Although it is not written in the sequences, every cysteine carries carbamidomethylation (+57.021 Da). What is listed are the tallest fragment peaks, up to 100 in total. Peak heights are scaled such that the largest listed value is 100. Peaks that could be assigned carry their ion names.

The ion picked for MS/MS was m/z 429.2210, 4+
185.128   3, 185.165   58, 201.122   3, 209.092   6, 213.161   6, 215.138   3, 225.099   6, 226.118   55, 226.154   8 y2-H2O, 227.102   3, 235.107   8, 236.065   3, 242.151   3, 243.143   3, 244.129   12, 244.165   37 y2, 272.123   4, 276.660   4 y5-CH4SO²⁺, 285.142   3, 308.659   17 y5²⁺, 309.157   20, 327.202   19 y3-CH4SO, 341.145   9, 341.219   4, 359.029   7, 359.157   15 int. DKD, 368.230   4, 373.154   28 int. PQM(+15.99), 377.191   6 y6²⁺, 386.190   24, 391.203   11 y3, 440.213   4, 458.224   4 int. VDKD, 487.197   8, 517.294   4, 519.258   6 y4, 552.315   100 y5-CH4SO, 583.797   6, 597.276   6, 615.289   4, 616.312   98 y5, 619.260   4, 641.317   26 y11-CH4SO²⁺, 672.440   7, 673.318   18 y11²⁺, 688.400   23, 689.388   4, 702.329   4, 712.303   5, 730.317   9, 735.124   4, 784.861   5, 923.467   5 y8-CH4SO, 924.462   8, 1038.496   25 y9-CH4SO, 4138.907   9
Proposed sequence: GVIVDKDFSHPQM(+15.99)PK
Match confidence: 0.90
Modified residues: oxidation on M13
Elemental formula: C76H120N20O23S
Theoretical neutral mass: 1712.8556 Da
Share of listed intensity explained: 54%
Cleavages seen: 6 of 14
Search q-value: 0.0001
Protein match: T-complex protein 1 subunit epsilon (CCT5, P48643)
Order not shown by the fragments: G1-V4, D5-S9, P14-K15

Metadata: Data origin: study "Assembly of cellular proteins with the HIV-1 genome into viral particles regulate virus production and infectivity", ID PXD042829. Organism of origin: Homo sapiens. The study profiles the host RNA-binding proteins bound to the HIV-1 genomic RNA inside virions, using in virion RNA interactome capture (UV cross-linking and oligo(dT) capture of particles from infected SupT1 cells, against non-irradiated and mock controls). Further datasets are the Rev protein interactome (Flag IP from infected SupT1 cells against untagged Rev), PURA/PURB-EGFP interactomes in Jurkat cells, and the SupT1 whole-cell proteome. Sample conditions: strain: SupT1; material: Flag immunoprecipitate from cell lysate. Digestion of the proteins employed trypsin. Which instrument? Q Exactive. Fragments with a clear isotope pattern were recalculated as singly charged ions.